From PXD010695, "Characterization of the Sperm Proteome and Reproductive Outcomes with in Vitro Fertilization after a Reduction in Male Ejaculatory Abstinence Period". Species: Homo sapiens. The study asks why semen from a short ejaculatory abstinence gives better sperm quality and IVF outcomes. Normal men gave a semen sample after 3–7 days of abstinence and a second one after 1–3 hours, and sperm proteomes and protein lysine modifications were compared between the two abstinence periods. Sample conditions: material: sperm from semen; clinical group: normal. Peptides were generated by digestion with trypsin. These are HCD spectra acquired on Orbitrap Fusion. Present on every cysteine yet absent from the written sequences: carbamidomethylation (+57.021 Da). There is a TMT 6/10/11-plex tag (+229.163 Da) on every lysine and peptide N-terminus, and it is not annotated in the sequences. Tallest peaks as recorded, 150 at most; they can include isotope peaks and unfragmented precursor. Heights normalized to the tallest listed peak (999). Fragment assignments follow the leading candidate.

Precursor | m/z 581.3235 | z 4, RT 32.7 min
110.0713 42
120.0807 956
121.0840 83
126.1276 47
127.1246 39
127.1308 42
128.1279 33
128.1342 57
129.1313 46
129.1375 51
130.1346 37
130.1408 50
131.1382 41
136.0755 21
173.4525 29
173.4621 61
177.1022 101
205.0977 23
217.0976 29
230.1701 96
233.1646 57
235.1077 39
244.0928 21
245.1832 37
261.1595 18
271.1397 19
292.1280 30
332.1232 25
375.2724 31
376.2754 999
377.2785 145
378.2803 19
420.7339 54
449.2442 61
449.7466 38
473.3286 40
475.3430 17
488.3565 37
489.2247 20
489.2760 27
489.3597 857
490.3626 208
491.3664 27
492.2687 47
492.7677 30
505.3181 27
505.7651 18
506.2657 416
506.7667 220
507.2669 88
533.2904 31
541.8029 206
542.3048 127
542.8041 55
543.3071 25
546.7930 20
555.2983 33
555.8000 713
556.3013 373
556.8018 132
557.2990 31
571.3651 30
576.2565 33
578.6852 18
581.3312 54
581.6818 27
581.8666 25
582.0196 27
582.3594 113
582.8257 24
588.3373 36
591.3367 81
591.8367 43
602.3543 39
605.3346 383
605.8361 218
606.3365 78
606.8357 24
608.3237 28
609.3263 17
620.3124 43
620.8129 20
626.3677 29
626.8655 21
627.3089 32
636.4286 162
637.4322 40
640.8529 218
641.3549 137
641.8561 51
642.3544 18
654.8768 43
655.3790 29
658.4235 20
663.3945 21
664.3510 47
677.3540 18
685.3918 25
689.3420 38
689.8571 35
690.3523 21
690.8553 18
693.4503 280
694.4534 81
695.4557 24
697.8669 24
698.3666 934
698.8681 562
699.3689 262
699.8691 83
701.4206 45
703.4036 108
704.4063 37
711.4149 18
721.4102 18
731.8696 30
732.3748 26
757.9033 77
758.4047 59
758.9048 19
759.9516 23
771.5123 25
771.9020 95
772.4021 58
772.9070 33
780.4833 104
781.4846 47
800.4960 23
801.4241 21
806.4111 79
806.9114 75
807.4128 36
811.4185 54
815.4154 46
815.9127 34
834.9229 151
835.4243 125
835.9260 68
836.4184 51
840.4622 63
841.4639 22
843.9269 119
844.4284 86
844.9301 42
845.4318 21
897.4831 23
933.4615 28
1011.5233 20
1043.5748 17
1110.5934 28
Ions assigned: y(1) +K 376.2754; y(2) +L 489.3597; y(2)^2+ 245.1832; y(3) +F 636.4286; y(4) +G 693.4503; y(5) +S 780.4833; b(4) 602.3543; b(5) +T 703.4036; b(6) +H 840.4622; b(6)^2+ 420.7339; b(7) +G 897.4831; b(7)^2+ 449.2442; b(8) +N 1011.5233; b(8)^2+ 506.2657; b(9) +V 1110.5934; b(9)^2+ 555.8000; b(10)^2+ +V 605.3346; b(11)^2+ +A 640.8529; b(12)^2+ +D 698.3666; b(13)^2+ +F 771.9020; b(14)^2+ +S 815.4154; b(15)^2+ +G 843.9269; b(5)-H2O 685.3918; b(9)-H2O^2+ 546.7930; b(12)-NH3^2+ 689.8571; b(14)-H2O^2+ 806.4111; b(15)-H2O^2+ 834.9229; int GF-CO 177.1022; int GF 205.0977; int FS-H2O 217.0976; int FL-CO 233.1646; int FS 235.1077; int FL 261.1595; int GNV 271.1397; int FSG 292.1280; immonium H 110.0713; immonium F 120.0807; cleaved tag 230.1701; reporter 126.1276; reporter 127.1246; reporter 127.1308; reporter 128.1279; reporter 128.1342; reporter 129.1313; reporter 129.1375; reporter 130.1346; reporter 130.1408; reporter 131.1382; immonium F M+1 121.0840; y(1) M+1 377.2785; y(1) M+2 378.2803; b(7)^2+ M+1 449.7466; y(2) M+1 490.3626; y(2) M+2 491.3664; b(8)^2+ M+1 506.7667; b(8)^2+ M+2 507.2669; b(9)^2+ M+1 556.3013; b(9)^2+ M+2 556.8018; b(9)^2+ M+3 557.2990; b(10)^2+ M+1 605.8361; b(10)^2+ M+2 606.3365; b(10)^2+ M+3 606.8357; y(3) M+1 637.4322; b(11)^2+ M+1 641.3549; b(11)^2+ M+2 641.8561; b(11)^2+ M+3 642.3544; b(12)-NH3^2+ M+1 690.3523; b(12)-NH3^2+ M+2 690.8553; y(4) M+1 694.4534; y(4) M+2 695.4557; b(12)^2+ M+1 698.8681; b(12)^2+ M+2 699.3689; b(12)^2+ M+3 699.8691; b(5) M+1 704.4063; b(13)^2+ M+1 772.4021; b(13)^2+ M+2 772.9070; y(5) M+1 781.4846; b(14)-H2O^2+ M+1 806.9114; b(14)-H2O^2+ M+2 807.4128; b(14)^2+ M+1 815.9127; b(15)-H2O^2+ M+1 835.4243; b(15)-H2O^2+ M+2 835.9260; b(6) M+1 841.4639; b(15)^2+ M+1 844.4284; b(15)^2+ M+2 844.9301; b(15)^2+ M+3 845.4318
Peptide call: GAMLTHGNVVADFSGFLK (99%)
Modified residues: only the fixed ones; Calculated mass: 2321.2608 Da; Intensity explained: 83%; Backbone bonds with an ion: 14 of 17; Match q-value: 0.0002; Observed mass: 2321.265 Da